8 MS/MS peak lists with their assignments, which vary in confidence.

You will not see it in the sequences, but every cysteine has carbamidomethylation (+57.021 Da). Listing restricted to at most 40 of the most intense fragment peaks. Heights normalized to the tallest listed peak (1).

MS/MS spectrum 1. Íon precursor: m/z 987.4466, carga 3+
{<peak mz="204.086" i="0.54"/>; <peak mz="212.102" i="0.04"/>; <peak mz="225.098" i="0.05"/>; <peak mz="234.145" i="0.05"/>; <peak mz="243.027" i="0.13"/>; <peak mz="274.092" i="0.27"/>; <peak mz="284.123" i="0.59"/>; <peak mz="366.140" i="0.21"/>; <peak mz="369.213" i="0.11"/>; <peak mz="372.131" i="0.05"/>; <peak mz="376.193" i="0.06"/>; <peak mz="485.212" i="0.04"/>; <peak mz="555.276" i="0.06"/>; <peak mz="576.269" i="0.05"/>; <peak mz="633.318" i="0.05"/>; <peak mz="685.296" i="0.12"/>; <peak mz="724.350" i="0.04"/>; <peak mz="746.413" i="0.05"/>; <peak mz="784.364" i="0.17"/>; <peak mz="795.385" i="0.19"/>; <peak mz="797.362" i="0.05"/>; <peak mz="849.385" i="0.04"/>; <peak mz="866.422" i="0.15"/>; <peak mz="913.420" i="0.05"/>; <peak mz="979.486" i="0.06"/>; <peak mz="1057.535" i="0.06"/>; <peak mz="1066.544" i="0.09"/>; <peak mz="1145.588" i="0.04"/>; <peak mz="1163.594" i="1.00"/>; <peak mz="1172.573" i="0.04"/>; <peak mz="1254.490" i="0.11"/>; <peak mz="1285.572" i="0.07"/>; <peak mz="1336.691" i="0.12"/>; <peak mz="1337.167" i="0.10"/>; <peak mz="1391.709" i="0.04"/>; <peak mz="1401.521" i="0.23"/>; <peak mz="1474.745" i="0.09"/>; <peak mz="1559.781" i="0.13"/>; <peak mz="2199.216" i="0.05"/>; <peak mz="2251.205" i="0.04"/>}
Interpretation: FSGVLEIPNFQQEDAGSYECIAENSR [weak, 60%]
Ion assignments: 376.19 = y3, 576.27 = y5, 633.32 = b6, 746.41 = b7, 849.39 = y7, 1285.57 = y11

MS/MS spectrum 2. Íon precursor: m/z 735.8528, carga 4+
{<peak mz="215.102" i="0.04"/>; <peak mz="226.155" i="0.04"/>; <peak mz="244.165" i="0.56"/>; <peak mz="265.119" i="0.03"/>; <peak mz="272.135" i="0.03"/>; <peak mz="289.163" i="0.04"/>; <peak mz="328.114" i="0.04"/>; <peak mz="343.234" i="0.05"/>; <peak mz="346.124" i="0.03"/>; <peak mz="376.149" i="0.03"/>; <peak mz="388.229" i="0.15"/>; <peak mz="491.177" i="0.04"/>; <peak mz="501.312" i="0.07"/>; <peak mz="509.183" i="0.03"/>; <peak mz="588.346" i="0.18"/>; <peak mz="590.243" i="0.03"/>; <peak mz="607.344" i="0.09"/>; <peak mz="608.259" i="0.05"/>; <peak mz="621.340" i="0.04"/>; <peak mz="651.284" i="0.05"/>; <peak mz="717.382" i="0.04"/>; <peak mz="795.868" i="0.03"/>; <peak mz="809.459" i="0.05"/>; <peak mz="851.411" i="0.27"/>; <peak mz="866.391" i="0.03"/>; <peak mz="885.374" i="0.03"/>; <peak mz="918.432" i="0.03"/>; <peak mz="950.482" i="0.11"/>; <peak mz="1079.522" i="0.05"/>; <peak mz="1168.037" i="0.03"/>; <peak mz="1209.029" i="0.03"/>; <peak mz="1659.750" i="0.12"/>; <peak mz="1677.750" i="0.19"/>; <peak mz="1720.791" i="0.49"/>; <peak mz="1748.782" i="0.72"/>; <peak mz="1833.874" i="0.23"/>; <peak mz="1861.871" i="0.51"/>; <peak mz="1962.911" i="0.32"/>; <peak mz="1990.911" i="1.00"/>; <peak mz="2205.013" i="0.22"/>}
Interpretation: [Acetyl]-M[Oxidation]SVPQIHVEEVGAEEGAGAAAPPDDHLR [weak, 45%]
Ion assignments: 328.11 = int. PDD, 851.41 = b7, 950.48 = b8, 1079.52 = b9, 1861.87 = y19, 1990.91 = y20

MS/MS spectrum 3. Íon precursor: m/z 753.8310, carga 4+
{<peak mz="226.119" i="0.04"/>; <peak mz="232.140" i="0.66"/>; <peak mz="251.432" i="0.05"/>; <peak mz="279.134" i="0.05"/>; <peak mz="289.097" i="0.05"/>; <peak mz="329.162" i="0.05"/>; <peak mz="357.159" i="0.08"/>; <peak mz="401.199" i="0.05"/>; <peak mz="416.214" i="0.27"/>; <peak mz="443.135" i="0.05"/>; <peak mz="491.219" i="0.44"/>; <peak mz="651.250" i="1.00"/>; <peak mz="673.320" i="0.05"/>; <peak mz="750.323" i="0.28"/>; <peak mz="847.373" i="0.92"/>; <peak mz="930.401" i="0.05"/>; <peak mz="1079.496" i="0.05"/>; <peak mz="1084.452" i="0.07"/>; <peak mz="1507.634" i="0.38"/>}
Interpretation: KTGEPECQCLEACRPSYVPVCGSDGR [strong, 90%]
Chemical formula: C121H194N38O44S4
Calculated mass: 3011.2994 Da
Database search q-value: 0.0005
Organism: Homo sapiens
Ion assignments: 232.14 = y2, 289.10 = int. CQ, 329.16 = y3-H2O, 357.16 = int. PVC, 416.21 = b4, 491.22 = y5, 651.25 = y6, 750.32 = y7, 847.37 = y8, 930.40 = b8

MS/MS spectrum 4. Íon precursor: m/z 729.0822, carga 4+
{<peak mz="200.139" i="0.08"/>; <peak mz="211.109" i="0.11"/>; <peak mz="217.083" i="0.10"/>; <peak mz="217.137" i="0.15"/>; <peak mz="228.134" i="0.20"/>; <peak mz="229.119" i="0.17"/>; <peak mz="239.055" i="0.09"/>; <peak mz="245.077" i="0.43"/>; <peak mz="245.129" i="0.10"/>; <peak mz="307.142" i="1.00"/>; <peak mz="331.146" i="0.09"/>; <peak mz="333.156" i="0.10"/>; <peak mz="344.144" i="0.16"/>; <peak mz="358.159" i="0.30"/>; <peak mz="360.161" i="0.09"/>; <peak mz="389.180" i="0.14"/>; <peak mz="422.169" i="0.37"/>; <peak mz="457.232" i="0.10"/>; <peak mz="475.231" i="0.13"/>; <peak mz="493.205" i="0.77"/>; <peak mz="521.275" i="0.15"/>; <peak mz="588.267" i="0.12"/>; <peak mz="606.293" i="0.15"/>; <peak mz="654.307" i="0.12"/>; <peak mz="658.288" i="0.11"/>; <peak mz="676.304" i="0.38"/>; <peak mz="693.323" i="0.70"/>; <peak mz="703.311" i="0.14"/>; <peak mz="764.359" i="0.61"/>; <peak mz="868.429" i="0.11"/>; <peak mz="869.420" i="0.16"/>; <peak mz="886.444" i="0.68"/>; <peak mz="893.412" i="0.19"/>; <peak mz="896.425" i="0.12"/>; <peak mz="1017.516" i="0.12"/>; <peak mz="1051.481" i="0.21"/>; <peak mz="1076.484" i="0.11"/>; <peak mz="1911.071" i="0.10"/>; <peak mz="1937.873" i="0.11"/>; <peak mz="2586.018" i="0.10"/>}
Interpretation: AAFGQGSGPIMLDEVQCTGTEASLADCK [strong, 90%]
Chemical formula: C120H193N33O45S3
Calculated mass: 2912.2990 Da
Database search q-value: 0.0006
Organism: Homo sapiens
Ion assignments: 200.14 = int. VQ-CO, 217.08 = int. DE-CO, 217.14 = int. IM-CO, 228.13 = int. VQ, 229.12 = int. LD, 245.08 = int. DE, 245.13 = int. IM, 307.14 = y2, 333.16 = int. FGQ, 344.14 = int. DEV, 358.16 = int. LDE, 360.16 = int. MLD, 422.17 = y3, 457.23 = int. LDEV, 475.23 = b5, 493.21 = y4, 606.29 = y5, 658.29 = b8-H2O, 676.30 = b8, 693.32 = y6, 764.36 = y7, 868.43 = b10-H2O, 869.42 = b10-NH3, 886.44 = b10, 893.41 = y8, 1051.48 = y10

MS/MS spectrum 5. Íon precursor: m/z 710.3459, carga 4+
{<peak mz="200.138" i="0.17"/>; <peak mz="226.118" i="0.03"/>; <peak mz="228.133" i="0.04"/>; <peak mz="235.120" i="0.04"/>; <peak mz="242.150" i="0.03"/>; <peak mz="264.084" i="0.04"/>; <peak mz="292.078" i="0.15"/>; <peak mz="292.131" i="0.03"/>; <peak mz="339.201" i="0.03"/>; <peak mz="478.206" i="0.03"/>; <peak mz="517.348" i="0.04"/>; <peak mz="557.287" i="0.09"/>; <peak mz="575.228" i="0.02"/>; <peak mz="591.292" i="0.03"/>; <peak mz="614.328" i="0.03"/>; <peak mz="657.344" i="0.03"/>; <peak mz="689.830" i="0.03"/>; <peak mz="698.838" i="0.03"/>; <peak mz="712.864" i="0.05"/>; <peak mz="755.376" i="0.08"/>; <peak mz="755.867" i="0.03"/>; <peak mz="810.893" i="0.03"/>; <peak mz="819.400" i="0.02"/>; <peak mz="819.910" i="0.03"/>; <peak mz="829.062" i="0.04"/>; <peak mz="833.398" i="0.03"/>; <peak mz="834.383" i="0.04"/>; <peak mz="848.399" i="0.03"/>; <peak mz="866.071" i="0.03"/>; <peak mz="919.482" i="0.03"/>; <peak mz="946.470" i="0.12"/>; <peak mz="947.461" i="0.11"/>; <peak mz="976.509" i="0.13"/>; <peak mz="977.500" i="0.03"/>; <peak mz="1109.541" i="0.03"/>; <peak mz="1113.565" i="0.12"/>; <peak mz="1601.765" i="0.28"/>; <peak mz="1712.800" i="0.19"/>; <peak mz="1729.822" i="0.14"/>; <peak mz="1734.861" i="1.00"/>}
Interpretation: NLQPHDAGLYQCQSLHGSEADTLRK [strong, 90%]
Chemical formula: C119H188N38O41S
Calculated mass: 2837.3515 Da
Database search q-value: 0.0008
Organism: Homo sapiens
Ion assignments: 200.14 = a2, 226.12 = int. QP, 228.13 = b2, 235.12 = int. PH, 242.15 = int. LQ, 292.13 = int. YQ, 339.20 = int. LQP, 478.21 = int. QPHD, 517.35 = y4, 557.29 = y10^2+, 591.29 = int. PHDAGL, 657.34 = y12^2+, 712.86 = y13-NH3^2+, 833.40 = b8, 919.48 = y8, 946.47 = b9, 976.51 = y9, 1109.54 = b10, 1113.57 = y10, 1601.77 = y14, 1712.80 = y15-NH3, 1729.82 = y15

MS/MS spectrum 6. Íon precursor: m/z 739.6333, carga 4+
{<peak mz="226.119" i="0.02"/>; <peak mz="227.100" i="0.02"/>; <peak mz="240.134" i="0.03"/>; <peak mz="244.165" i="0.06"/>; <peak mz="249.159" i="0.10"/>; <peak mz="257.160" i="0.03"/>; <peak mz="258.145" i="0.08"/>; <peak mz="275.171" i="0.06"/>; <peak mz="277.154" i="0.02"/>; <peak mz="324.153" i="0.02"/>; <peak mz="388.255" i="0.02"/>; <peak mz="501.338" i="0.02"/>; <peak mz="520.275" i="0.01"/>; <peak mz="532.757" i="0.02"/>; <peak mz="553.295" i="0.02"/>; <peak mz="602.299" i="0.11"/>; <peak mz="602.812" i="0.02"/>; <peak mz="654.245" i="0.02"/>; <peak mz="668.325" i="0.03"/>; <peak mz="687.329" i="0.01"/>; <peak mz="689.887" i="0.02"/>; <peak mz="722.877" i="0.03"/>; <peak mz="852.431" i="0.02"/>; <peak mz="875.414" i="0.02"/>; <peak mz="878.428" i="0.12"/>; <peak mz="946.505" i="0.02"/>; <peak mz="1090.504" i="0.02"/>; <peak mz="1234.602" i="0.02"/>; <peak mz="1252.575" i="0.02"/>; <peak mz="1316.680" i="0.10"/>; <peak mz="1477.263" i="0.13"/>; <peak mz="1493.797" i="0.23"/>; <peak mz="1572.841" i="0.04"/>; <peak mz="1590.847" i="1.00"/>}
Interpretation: YLDKTEQWSTLPPETKDHAVDLIQK [strong, 90%]
Chemical formula: C133H207N33O43
Calculated mass: 2954.5026 Da
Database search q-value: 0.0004
Ion assignments: 227.10 = int. PE, 249.16 = a2, 257.16 = y2-H2O, 258.15 = y2-NH3, 275.17 = y2, 277.15 = b2, 324.15 = int. PPE, 388.26 = y3, 501.34 = y4, 520.28 = b4, 532.76 = b8^2+, 553.30 = int. PPETK, 668.33 = int. PPETKD, 878.43 = b7, 946.51 = y17^2+, 1252.58 = b10, 1493.80 = y13, 1572.84 = y14-H2O, 1590.85 = y14

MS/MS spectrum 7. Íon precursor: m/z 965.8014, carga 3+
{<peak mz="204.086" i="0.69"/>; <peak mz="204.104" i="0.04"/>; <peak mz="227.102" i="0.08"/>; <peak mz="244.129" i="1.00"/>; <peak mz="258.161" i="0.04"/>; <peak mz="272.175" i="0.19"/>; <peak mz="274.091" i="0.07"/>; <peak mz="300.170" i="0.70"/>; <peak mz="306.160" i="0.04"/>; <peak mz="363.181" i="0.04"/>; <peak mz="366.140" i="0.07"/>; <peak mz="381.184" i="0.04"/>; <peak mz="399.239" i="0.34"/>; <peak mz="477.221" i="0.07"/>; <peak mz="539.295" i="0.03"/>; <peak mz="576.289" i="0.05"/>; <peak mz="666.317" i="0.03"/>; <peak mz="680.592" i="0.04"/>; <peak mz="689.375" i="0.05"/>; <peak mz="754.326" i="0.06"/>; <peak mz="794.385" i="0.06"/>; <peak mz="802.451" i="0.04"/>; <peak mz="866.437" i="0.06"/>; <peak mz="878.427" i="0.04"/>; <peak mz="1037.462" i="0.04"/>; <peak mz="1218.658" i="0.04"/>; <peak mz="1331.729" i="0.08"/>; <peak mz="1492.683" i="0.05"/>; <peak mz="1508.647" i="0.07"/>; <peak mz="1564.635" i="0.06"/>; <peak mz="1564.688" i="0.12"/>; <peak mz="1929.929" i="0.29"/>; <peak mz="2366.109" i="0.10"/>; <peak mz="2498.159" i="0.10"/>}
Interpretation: LWVMPNHQVLLGPEEDQDHIYHPQ [strong, 90%]
Chemical formula: C131H191N35O38S
Calculated mass: 2894.3810 Da
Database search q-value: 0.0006
Organism: Homo sapiens
Ion assignments: 227.10 = y2-NH3, 244.13 = y2, 272.18 = a2, 300.17 = b2, 381.18 = y3, 399.24 = b3, 477.22 = int. PNHQ, 576.29 = int. PNHQV, 689.38 = int. PNHQVL, 754.33 = y12^2+, 794.39 = y6, 878.43 = b7, 1037.46 = y8, 1218.66 = b10, 1331.73 = b11, 1564.69 = y13, 2366.11 = y20, 2498.16 = b21-NH3

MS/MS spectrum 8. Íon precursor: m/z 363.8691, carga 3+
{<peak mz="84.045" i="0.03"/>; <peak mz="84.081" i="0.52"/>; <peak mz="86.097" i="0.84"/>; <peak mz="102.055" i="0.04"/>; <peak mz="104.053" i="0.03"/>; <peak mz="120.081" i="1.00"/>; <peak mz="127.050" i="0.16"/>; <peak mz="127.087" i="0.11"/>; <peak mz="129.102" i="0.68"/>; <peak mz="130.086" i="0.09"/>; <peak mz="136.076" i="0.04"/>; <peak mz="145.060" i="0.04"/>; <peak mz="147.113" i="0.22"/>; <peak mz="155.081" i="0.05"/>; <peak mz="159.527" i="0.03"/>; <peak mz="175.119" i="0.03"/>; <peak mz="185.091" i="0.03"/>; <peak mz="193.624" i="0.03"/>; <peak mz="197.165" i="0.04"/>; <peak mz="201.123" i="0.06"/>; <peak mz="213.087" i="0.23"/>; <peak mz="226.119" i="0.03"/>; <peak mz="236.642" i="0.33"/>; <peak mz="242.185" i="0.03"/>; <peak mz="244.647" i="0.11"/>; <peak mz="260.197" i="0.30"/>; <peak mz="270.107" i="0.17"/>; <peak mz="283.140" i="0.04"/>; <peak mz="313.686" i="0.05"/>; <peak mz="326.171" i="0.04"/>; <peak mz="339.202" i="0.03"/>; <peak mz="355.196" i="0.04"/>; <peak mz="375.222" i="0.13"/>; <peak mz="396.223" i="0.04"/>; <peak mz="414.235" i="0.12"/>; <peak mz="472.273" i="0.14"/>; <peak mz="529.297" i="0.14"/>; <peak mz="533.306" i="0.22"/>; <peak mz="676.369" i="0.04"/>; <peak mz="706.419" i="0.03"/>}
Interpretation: GDKLFGPDLK [very strong, 99%]
Chemical formula: C50H80N12O15
Calculated mass: 1088.5866 Da
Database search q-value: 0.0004
Organism: Homo sapiens
Ion assignments: 84.08 = immonium K-NH3, 86.10 = immonium L/I, 120.08 = immonium F, 127.09 = int. GP-CO, 129.10 = y1-H2O, 130.09 = y1-NH3, 145.06 = a2, 147.11 = y1, 155.08 = int. GP, 185.09 = int. PD-CO, 213.09 = int. PD, 236.64 = y4^2+, 242.19 = y2-H2O, 260.20 = y2, 270.11 = int. GPD, 283.14 = b3-H2O, 326.17 = int. PDL, 375.22 = y3, 396.22 = b4-H2O, 414.24 = b4, 472.27 = y4, 529.30 = y5, 676.37 = y6

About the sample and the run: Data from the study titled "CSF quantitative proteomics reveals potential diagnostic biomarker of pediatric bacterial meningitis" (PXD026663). The biological material was derived from Homo sapiens. Enzymatic digestion was performed using trypsin. Note that the instrument was Q Exactive. The peak lists were processed by MaxQuant, which moves fragments of known charge to their 1+ m/z.